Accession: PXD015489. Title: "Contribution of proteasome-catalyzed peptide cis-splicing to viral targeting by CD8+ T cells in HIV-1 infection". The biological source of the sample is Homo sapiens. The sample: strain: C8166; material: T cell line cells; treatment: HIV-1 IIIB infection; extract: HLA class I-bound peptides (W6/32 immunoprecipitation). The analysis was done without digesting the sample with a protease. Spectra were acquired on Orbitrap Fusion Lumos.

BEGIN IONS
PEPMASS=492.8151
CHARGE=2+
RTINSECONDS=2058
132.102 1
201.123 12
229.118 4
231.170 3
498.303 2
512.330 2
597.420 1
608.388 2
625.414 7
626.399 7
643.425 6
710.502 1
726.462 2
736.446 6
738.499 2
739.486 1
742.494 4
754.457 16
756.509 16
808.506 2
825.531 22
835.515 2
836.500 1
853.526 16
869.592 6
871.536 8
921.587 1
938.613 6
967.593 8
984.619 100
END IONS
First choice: DIIRKQVL
Chance of being right: 0.95
Mods: none
Formula: C44H81N13O12
Theoretical neutral mass: 983.6128 Da
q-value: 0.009
Source protein: Ubiquitin-conjugating enzyme E2 R1 (CDC34, P49427)
Residues: 163-170
Observed mass: 983.616 Da
Residues whose order the peaks leave open: none
Ions assigned:
132.102	y(1)
231.170	y(2)
643.425	y(5)
756.509	y(6)
869.592	y(7)
229.118	b(2)
498.303	b(4)
626.399	b(5)
754.457	b(6)
853.526	b(7)
739.486	y(6)-NH3
608.388	b(5)-H2O
736.446	b(6)-H2O
835.515	b(7)-H2O
836.500	b(7)-NH3
201.123	a(2)
726.462	a(6)
825.531	a(7)
984.619	p
512.330	int. RKQV